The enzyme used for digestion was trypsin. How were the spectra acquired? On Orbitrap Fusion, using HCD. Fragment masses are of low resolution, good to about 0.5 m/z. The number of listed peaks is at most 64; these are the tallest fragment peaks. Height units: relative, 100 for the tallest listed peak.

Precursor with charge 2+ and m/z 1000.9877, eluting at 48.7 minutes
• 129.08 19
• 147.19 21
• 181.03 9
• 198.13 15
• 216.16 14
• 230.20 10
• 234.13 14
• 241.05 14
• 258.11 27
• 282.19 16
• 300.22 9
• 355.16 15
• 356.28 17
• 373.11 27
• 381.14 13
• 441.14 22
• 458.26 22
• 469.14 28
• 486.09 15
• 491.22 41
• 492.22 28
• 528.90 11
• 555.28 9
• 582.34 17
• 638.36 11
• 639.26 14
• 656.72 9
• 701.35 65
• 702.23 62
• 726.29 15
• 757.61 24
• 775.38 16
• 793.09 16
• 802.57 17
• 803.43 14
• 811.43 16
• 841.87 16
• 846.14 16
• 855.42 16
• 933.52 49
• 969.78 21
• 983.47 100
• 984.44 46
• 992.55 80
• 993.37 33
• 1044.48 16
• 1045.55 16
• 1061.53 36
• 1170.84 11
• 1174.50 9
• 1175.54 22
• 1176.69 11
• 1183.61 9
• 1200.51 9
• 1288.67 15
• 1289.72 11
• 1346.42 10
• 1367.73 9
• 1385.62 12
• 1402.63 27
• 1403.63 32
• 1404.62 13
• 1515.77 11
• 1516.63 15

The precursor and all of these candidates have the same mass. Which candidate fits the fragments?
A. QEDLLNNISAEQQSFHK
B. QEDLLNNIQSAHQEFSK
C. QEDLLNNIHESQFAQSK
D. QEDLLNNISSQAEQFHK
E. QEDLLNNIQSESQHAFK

The answer is B.

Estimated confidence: 0.99
What each peak is: 933.52 (y8); 1061.53 (y9); 469.14 (b4-NH3); 258.11 (b2); 373.11 (b3); 1402.63 (y12); 458.26 (a4); 147.19 (y1); 129.08 (y1-H2O); 582.34 (b5-NH3); 1044.48 (y9-NH3); 775.38 (y6); 1288.67 (y11); 355.16 (b3-H2O); 486.09 (b4); 216.16 (y2-H2O); 234.13 (y2); 241.05 (b2-NH3); 381.14 (y3); 1385.62 (y12-NH3); 638.36 (y5); 1515.77 (y13); 1289.72 (y11 iso1); 230.20 (a2); 1174.50 (y10)